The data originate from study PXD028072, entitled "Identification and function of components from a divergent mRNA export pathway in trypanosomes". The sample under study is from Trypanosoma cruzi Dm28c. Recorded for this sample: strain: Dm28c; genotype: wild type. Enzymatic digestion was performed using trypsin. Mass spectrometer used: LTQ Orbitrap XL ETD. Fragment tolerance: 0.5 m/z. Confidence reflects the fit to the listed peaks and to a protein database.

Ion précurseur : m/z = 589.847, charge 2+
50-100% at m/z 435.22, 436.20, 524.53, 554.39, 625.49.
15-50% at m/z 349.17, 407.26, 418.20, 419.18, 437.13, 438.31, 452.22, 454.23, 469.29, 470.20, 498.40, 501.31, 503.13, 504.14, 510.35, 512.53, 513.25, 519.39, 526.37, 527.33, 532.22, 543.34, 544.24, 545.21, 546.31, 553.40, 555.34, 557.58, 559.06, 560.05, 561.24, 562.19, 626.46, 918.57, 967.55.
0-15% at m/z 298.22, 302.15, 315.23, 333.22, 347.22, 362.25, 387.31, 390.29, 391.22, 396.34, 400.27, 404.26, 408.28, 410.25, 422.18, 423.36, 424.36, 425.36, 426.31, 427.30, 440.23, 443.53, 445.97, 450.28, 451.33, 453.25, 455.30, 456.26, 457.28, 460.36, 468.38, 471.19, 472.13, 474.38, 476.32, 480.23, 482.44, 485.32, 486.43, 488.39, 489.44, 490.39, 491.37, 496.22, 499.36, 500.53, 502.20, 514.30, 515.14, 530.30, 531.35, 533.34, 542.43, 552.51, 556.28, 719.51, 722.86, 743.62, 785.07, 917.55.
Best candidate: ALANRVPPVEL (95%)
Mods: none; Elemental formula: C53H91N15O15; Share of listed intensity explained: 18%; Neutral mass: 1177.679 Da; Residues the ladder does not order: A1-R5, P7-V9
What each peak is:
554.39 y5
526.37 b5
625.49 b6 +V
918.57 b9 +PPV
524.53 b10++ +E
555.34 y5 isotope
626.46 b6 isotope